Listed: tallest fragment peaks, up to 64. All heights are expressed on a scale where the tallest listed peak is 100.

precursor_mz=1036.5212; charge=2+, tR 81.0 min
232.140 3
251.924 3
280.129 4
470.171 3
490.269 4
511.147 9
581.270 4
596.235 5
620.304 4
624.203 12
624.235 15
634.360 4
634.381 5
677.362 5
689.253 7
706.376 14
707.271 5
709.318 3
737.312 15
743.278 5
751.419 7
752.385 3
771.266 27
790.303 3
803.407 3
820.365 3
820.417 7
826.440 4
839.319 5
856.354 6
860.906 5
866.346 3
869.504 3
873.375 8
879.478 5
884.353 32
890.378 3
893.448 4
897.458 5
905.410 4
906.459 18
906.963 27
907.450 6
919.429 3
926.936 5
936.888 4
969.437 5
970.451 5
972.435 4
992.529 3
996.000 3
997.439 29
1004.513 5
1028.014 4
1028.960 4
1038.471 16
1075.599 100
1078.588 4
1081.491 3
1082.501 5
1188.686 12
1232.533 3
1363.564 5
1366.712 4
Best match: M[Oxidation]IPC[Trioxidation]DFLIPVQTQHPIR
How sure: 40%
Close rivals: other, 60%
Neutral mass: 2071.028 Da
Peaks accounted for:
- y6, 751.419
- y7, 879.478
- y9, 1075.599
- y10, 1188.686
- y15^2+, 906.459
- b5, 624.203
- b6, 771.266
- b7, 884.353
- b8, 997.439
- y15-H2O^2+, 897.458
- b6-CH4SO, 707.271
- b7-H2O, 866.346
- a6, 743.278
- a7, 856.354
- a8, 969.437
- precursor-CH4SO^2+, 1004.513
- precursor-NH3^2+, 1028.014
- PC[Trioxidation]DF internal, 511.147
- PC[Trioxidation]DFL internal, 624.235
- PC[Trioxidation]DFLI internal, 737.312
- y15^2+ M+1, 906.963

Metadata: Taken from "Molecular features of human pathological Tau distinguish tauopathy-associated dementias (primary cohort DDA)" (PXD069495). The sample analysed here came from Homo sapiens. Recorded for this sample: material: cerebral cortex; clinical group: chronic traumatic encephalopathy; extract: sarkosyl-insoluble fraction. Digestion was done with trypsin. Acquired on timsTOF Pro.